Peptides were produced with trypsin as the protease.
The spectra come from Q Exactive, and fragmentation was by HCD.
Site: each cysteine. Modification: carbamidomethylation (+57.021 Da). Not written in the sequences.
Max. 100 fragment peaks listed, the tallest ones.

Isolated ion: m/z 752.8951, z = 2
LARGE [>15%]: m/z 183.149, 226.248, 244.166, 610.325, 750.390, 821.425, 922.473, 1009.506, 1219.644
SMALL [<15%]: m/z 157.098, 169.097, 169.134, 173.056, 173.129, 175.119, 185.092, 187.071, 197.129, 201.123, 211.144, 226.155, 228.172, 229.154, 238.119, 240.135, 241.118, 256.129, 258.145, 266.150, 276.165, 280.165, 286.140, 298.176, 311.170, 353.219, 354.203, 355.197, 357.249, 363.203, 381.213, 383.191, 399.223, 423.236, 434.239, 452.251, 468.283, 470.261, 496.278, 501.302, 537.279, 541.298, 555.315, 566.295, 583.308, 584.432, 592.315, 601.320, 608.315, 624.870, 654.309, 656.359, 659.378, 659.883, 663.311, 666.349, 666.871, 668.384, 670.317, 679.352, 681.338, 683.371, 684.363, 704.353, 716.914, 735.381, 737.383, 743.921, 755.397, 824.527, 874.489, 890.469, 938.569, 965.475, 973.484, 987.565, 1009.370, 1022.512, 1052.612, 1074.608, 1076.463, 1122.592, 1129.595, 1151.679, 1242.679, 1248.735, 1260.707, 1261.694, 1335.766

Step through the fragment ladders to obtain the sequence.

The precursor sits at m/z 752.8951 with charge 2+, so the neutral mass is 1503.776 Da.

y series, read from the C-terminus, starting from water plus a proton (19.018):
y1 175.119: +156.101 = R
y2 276.165: +101.046 = T
y3 423.236: +147.071 = F
y4 537.279: +114.043 = N
y5 608.315: +71.036 = A
y6 679.352: +71.037 = A
y7 750.390: +71.038 = A
y8 821.425: +71.035 = A
y9 922.473: +101.048 = T
y10 1009.506: +87.033 = S
y11 1122.592: +113.086 = L/I
y12 1219.644: +97.052 = P
Gap between the last y ion and the whole peptide (MH+): 285.14 = a gap consistent with E + R, or V + W

Here is the b series, read from the N-terminus and starting from a proton (1.007):
b2 173.056: +172.049 = a gap consistent with D + G
b3 286.140: +113.084 = L/I
b4 383.191: +97.051 = P
b5 496.278: +113.087 = L/I
b6 583.308: +87.030 = S
b7 684.363: +101.055 = T
b8 755.397: +71.034 = A

Result: (172.049 Da)LPLSTAAAANFTR, incomplete where a mass is shown. Leu and Ile weigh the same, so both are written L.

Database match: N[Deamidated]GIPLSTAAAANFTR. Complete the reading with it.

172.049 = N[Deamidated]G (calculated 172.048)
Total: 1503.768 Da calculated, 1503.776 Da from the precursor.

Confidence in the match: firm, 99%
Annotation: 173.056 is b2 | 173.129 is int. LS-CO | 175.119 is y1 | 183.149 is int. IP-CO | 201.123 is int. LS | 211.144 is int. IP | 258.145 is a3 | 276.165 is y2 | 280.165 is int. PLS-H2O | 286.140 is b3 | 298.176 is int. PLS | 355.197 is a4 | 383.191 is b4 | 399.223 is int. PLST | 423.236 is y3 | 468.283 is a5 | 470.261 is int. PLSTA | 496.278 is b5 | 537.279 is y4 | 541.298 is int. PLSTAA | 555.315 is a6 | 583.308 is b6 | 601.320 is y12-H2O²⁺ | 608.315 is y5 | 610.325 is y12²⁺ | 656.359 is a7 | 666.349 is b7-H2O | 666.871 is y13²⁺ | 679.352 is y6 | 684.363 is b7 | 737.383 is b8-H2O | 750.390 is y7 | 755.397 is b8 | 821.425 is y8 | 922.473 is y9 | 1009.506 is y10 | 1122.592 is y11 | 1219.644 is y12